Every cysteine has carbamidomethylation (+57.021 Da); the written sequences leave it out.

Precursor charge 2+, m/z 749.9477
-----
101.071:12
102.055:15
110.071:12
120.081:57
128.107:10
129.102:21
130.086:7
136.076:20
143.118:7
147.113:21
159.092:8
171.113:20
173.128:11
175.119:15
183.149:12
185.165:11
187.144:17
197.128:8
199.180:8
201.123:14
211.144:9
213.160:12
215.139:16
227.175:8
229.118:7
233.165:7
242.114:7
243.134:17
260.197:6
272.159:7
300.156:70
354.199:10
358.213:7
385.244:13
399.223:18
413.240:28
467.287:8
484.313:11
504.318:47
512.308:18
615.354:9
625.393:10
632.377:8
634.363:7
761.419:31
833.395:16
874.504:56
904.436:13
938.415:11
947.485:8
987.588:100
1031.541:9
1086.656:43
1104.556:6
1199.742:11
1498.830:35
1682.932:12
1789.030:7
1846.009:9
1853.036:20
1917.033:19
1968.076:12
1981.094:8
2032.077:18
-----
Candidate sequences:
* LGELVLLEQPFIK [99%]
Elemental formula: C72H119N15O19 | Calculated mass: 1497.8807 Da | Error: +0.1 ppm | Matched intensity: 65% | Bonds covered: 10 of 12 | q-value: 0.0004
Peaks accounted for: Q immonium at 101.071, E immonium at 102.055, F immonium at 120.081, y1-18 at 129.102, y1-17 at 130.086, a2 at 143.118, y1 at 147.113, b2 at 171.113, int LV-28 at 185.165, int LL-28 at 199.180, int LV at 213.160, int EL-28 at 215.139, int LL at 227.175, int EL at 243.134, y2 at 260.197, a3 at 272.159, b3 at 300.156, int PFI at 358.213, a4 at 385.244, int GELV at 399.223, b4 at 413.240, a5 at 484.313, y4 at 504.318, b5 at 512.308, y5-17 at 615.354, b6 at 625.393, y5 at 632.377, y6 at 761.419, y7 at 874.504, y8 at 987.588, y9 at 1086.656, y10 at 1199.742

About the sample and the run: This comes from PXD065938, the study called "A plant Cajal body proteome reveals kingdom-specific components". The biological source of the sample is Nicotiana benthamiana. Conditions of this sample: material: leaf nuclear fractions and isolated Cajal bodies; extract: fluorescence-activated sorted nuclei and particles, crosslink reversed; method: label-free, Orbitrap Exploris 480, top20 HCD; pooled peak list. The peptides come from proteins digested with trypsin. These are deconvoluted peaks, so an ion of higher charge, the precursor included, can appear at its 1+ m/z.